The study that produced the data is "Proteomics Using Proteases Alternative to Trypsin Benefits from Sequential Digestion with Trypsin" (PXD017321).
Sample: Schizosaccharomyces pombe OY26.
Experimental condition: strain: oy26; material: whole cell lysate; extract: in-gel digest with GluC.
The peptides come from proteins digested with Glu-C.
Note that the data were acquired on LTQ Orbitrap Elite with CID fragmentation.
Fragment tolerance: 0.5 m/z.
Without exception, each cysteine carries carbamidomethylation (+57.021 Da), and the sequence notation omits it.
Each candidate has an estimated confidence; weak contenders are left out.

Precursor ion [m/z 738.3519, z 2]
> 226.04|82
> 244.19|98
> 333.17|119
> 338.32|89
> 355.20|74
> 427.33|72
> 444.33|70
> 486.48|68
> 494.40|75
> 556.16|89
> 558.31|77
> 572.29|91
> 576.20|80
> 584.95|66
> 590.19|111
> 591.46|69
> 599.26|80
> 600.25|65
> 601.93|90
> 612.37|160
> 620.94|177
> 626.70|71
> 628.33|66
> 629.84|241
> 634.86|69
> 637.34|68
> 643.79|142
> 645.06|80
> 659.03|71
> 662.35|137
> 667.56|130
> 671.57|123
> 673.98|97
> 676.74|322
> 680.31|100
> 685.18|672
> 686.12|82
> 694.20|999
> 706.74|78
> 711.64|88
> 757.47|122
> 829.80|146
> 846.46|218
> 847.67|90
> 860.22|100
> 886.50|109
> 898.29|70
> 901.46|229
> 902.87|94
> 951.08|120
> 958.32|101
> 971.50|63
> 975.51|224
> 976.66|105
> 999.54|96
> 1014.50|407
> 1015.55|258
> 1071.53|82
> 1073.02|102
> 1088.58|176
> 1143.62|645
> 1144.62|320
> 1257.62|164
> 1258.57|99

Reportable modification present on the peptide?
Modifications to report: none.

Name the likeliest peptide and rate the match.
ATSQLEDRIENEA
Conf.: secure

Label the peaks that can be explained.
333.17 -> y3; 444.33 -> y4-H2O; 558.31 -> y5-NH3; 572.29 -> b10 2+; 612.37 -> b6-H2O; 694.20 -> b12 2+ or y12-H2O 2+; 846.46 -> y7; 901.46 -> b8; 975.51 -> y8; 976.66 -> y8 isotope; 1014.50 -> b9; 1015.55 -> b9 isotope; 1071.53 -> y9-NH3; 1088.58 -> y9; 1143.62 -> b10; 1144.62 -> b10 isotope; 1257.62 -> b11; 1258.57 -> b11 isotope

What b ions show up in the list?
b8, b9, b10 and b11.